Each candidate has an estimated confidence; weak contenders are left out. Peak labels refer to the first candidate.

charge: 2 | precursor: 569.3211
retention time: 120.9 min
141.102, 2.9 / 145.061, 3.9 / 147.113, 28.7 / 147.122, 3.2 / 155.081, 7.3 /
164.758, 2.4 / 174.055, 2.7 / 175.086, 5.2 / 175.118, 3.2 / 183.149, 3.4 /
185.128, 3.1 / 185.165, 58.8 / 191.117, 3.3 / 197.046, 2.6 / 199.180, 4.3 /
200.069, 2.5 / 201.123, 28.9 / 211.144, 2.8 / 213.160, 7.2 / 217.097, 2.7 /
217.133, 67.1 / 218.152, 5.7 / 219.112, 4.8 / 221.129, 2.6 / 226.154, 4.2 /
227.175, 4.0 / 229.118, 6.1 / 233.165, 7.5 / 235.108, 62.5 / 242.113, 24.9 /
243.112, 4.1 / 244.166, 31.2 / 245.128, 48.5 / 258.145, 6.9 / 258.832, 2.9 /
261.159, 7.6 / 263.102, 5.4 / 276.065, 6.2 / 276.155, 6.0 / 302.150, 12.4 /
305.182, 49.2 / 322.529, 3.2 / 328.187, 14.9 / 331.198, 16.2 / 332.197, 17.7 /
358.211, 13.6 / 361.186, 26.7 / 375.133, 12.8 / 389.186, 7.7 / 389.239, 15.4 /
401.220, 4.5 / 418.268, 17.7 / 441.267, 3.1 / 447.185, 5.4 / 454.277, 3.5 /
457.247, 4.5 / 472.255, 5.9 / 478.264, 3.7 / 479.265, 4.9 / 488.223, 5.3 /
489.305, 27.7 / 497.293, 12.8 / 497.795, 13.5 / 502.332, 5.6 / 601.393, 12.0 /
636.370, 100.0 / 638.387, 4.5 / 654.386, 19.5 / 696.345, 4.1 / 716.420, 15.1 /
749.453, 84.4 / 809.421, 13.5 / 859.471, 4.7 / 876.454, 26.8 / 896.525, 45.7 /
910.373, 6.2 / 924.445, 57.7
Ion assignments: 147.113 y1, 218.152 y2, 305.182 y3, 418.268 y4, 489.305 y5, 636.370 y6, 749.453 y7, 896.525 y8, 497.293 y9 2+, 145.061 b2, 242.113 b3, 389.186 b4, 201.123 y2-NH3, 361.186 a4, 302.150 int(GPF), 332.197 int(IFA), 358.211 int(PFI), 479.265 int(FIFA), 497.795 y9 2+ 13C
Match: SGPFIFAISAK - confident, 99%
Mods: none
Calculated monoisotopic mass: 1136.6230 Da
Precursor error: +4.1 ppm
Intensity explained: 44%
Bond coverage: 9 of 10
Protein: 1-acyl-sn-glycerol-3-phosphate acyltransferase (B9G79_09835, A0A1Z3N8Q4)
Organism: Bdellovibrio bacteriovorus
Observed mass: 1136.628 Da
Order not shown by the fragments: S1-G2

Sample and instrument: Recorded for this sample: organism: Bdellovibrio bacteriovorus; material: cells; extract: whole cell extract; method: Q Exactive, HCD, 120 min gradient. The proteins were cleaved with trypsin. Method used for fragmentation: HCD.